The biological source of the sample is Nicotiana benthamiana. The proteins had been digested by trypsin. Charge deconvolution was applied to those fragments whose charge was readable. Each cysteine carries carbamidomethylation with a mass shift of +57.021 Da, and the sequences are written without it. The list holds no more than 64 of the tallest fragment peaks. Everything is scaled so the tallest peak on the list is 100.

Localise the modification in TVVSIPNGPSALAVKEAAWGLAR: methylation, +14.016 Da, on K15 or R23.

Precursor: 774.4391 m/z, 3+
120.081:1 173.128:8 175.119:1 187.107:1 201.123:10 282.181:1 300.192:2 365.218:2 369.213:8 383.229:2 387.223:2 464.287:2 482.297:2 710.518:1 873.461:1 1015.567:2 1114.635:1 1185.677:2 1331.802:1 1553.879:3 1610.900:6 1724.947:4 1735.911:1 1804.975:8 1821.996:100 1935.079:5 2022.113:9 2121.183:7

Site assignment: K15 (TVVSIPNGPSALAVK[Methyl]EAAWGLAR). Placement on K15 fits y1 at 175.119 and y8 at 873.461; placement on R23 does not.

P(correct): 0.85
Peak labels:
- y1, 175.119
- y8, 873.461
- y9, 1015.567
- y10, 1114.635
- y11, 1185.677
- y15, 1553.879
- y16, 1610.900
- y17, 1724.947
- y18, 1821.996
- y19, 1935.079
- y20, 2022.113
- y21, 2121.183
- b2, 201.123
- b3, 300.192
- b4, 387.223
- y18-NH3, 1804.975
- b3-H2O, 282.181
- b4-H2O, 369.213
- b5-H2O, 482.297
- a2, 173.128
- int. VS, 187.107